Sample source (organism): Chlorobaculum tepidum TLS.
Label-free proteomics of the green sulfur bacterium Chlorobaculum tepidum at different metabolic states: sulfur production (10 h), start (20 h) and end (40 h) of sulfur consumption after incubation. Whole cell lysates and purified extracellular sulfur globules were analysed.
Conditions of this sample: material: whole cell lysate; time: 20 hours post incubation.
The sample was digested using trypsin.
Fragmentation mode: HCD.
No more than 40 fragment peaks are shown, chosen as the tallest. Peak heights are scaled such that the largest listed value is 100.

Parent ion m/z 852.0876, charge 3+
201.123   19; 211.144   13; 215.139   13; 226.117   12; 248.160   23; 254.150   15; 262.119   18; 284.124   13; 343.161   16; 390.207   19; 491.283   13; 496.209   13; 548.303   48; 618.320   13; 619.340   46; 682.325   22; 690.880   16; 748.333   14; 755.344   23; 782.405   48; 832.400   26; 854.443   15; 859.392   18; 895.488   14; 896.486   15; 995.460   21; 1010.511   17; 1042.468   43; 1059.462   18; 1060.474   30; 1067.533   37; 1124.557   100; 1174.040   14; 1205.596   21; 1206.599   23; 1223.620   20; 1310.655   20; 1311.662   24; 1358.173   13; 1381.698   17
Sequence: NGQNGGLNFASIASVGGDIYAGGSVTK
Conf.: 0.99
Alternatives: nothing close
PTMs: none | Formula: C109H172N32O39 | Theoretical neutral mass: 2553.2459 Da | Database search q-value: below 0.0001 | Organism: Chlorobaculum tepidum
Peak identities: {"y_12": 1124.56, "y_6": 548.30, "y_8": 782.41, "y_7": 619.34, "b_11-H2O": 1042.47, "y_11": 1067.53, "b_11": 1060.47, "y_14 iso1": 1311.66, "y_2": 248.16, "b_8": 755.34, "y_13-NH3": 1206.60, "y_14": 1310.66, "y_13": 1223.62, "internal SI": 201.12, "internal NF": 262.12, "y_15": 1381.70, "y_10": 1010.51, "internal GGDI": 343.16, "y_9 iso1": 896.49, "y_9": 895.49, "y_5": 491.28}